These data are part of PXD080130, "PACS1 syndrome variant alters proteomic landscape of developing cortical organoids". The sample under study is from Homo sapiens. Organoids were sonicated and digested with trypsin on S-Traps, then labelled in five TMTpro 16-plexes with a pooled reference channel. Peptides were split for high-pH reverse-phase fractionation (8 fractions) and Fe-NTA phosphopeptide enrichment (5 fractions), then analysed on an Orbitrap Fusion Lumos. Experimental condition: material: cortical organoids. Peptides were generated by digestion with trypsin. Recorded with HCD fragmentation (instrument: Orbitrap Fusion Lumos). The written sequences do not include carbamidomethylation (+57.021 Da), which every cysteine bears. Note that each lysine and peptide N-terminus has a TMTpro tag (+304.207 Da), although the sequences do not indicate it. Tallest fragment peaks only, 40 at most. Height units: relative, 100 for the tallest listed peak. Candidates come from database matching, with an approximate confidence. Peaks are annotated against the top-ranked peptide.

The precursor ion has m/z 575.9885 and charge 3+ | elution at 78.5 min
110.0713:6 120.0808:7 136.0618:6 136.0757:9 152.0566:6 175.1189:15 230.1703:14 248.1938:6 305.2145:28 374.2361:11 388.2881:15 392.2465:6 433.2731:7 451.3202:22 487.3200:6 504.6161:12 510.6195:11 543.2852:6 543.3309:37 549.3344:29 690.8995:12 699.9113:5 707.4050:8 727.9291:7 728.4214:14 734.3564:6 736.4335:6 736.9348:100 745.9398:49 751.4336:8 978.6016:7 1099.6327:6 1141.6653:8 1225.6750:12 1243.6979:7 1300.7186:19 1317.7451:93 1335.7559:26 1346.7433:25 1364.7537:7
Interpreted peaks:
  136.08 immonium Y
  175.12 y1
  305.21 tag ion
  487.32 b2-H3PO4
  543.33 parent-H3PO4+++
  707.41 b4-H3PO4
  978.60 y7
  1141.67 y8
Proposed peptide: S[Phospho]LYGLGGSKR
Certainty: probable
PTMs: phosphorylation on S1
Calculated mass: 1724.9472 Da
Bonds covered: 3 of 9
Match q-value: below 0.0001
Precursor neutral mass: 1724.944 Da
Residues whose order the peaks leave open: S1-L2, G4-K9